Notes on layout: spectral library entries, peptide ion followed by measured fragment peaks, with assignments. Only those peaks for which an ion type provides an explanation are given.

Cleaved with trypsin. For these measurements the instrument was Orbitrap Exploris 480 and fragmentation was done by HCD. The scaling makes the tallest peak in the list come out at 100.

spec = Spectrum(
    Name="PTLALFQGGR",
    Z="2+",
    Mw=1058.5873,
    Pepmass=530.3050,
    x=[120.081,158.093,171.114,175.120,181.099,199.109,215.115,232.142,294.184,383.231,564.293,677.375,748.415,861.499,962.548],
    RelativeIntensity=[41,15,25,48,21,28,28,100,14,12,35,44,59,49,38],
    ion=["imm(F)","y1-NH3","a2","y1","b2-H2O","b2","y2-NH3","y2","b3-H2O","b4","y5","y6","y7","y8","y9"]
)
Reliability: near certain

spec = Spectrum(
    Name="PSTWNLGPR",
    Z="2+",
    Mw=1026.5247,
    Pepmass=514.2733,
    x=[157.098,159.093,167.083,185.094,268.131,286.139,329.194,442.278,556.322,742.400,843.451,912.473,930.486],
    RelativeIntensity=[23,4,8,24,11,5,26,12,26,39,61,5,100],
    ion=["a2","imm(W)","b2-H2O","b2","b3-H2O","b3","y3","y4","y5","y6","y7","y8-H2O","y8"]
)
Reliability: near certain

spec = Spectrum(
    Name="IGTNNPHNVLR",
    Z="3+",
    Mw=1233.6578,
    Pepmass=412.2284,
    x=[143.120,159.078,171.114,175.120,216.099,229.094,288.205,319.692,368.219,387.164,416.729,425.243,473.749,482.262,501.317,524.274,532.784,552.292,552.787,561.299,638.377,735.431,849.477,963.522],
    RelativeIntensity=[6,6,11,19,9,8,8,17,41,7,5,8,9,13,32,7,11,40,60,60,20,100,18,8],
    ion=["a2","GT internal","b2","y1","TN internal","NN internal","y2","y5(2+)","y6(2+)","GTNN internal","y7-NH3(2+)","y7(2+)","y8-NH3(2+)","y8(2+)","y4","y9-NH3(2+)","y9(2+)","y10-H2O(2+)","y10-NH3(2+)","y10(2+)","y5","y6","y7","y8"]
)
Reliability: near certain